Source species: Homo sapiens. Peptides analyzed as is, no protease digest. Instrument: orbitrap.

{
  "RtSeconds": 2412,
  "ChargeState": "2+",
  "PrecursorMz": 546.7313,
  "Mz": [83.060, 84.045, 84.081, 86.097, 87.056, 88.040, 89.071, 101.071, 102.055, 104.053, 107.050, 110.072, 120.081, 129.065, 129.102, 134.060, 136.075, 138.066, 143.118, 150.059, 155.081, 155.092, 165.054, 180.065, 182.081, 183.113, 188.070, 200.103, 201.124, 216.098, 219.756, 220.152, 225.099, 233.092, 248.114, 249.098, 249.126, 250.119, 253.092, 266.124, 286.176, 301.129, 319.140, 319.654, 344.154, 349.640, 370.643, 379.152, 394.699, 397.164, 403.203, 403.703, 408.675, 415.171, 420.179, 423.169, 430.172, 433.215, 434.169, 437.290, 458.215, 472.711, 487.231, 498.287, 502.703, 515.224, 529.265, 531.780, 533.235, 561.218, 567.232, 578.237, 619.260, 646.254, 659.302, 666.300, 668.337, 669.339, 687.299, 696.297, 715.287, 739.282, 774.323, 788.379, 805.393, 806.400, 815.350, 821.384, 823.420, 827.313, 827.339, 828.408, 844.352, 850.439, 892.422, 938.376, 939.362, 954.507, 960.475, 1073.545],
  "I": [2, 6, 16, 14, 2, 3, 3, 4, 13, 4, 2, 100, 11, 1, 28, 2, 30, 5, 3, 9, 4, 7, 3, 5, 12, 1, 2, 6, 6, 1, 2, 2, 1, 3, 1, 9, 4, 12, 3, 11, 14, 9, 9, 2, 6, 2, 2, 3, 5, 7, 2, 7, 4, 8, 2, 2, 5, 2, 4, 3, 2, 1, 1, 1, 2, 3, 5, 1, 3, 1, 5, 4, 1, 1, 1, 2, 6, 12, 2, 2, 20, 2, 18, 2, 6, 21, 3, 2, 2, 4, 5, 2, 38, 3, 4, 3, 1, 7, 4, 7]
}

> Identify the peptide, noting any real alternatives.
HQMYVDHY 99%

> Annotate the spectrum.
110.072 immonium H; 136.075 immonium Y; 774.323 b6; 182.081 y1; 266.124 b2; 319.140 y2; 249.098 b2-17; 301.129 y2-18; 397.164 b3; 84.045 immonium Q-17; 827.339 y6; 434.169 y3; 101.071 immonium Q; 104.053 immonium M; 88.040 immonium D; 515.224 y4-18; 379.152 b3-18; 533.235 y4; 938.376 y7-17; 696.297 y5; 423.169 int(QMY); 248.114 b2-18; 659.302 b5